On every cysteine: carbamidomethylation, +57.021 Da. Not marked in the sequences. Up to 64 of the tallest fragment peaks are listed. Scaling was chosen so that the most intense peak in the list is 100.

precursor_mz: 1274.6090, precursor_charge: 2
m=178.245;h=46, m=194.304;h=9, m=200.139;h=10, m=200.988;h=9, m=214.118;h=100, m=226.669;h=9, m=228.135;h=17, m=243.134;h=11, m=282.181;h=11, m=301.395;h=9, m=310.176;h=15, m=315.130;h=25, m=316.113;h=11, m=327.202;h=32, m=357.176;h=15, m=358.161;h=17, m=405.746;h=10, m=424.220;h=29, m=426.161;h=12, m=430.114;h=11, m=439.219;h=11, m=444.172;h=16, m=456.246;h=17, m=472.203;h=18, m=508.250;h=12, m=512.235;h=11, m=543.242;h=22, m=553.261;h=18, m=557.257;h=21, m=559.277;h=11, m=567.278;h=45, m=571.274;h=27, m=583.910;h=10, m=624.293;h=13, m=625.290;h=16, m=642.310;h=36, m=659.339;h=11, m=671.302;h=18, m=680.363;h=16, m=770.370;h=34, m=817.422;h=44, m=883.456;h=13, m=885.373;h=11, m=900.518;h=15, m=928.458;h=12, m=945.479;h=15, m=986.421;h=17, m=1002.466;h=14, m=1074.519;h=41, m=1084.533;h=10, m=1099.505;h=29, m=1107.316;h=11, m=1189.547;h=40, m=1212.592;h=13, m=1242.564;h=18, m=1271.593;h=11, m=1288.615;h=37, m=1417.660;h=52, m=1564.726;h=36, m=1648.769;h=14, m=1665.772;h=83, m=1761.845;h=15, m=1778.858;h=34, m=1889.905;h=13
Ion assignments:
310.18	y2 +YK
424.22	y3 +N
567.28	y4 +E[Methyl]
680.36	y5 +I
817.42	y6 +H
945.48	y7 +Q
1074.52	y8 +E
1189.55	y9 +D
1288.62	y10 +V
1417.66	y11 +E
1564.73	y12 +F
1665.77	y13 +T
1778.86	y14 +I
214.12	b2 +VN
327.20	b3 +I
456.25	b4 +E
571.27	b5 +D
642.31	b6 +A
770.37	b7 +Q
883.46	b8 +I
928.46	y7-17
1271.59	y10-17
1761.85	y14-17
1889.91	y15-17
439.22	b4-17
553.26	b5-18
624.29	b6-18
625.29	b6-17
200.14	internal-NI-28
228.14	internal-NI
243.13	internal-IE
315.13	internal-DAQ
316.11	internal-EDA
357.18	internal-NIE
358.16	internal-IED
444.17	internal-EDAQ
472.20	internal-NIED
508.25	internal-EQHI
ID: VNIEDAQITFEVDEQHIE[Methyl]NYK
Confidence: highly likely, 90%
PTMs: methylation on E18 | Molecular formula: C112H170N28O40 | Calculated mass: 2547.2129 Da | Mass error: -3.7 ppm | Share of listed intensity explained: 73% | Bond coverage: 18 of 20 | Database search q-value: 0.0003 | Organism: Prevotella intermedia | Order not shown by the fragments: V1-N2, Y20-K21

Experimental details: Derived from Prevotella intermedia ATCC 25611 = DSM 20706. Recorded for this sample: strain: ATCC 25611. Proteins were subjected to digestion with trypsin. Measurements were performed with Orbitrap Fusion Lumos as the instrument.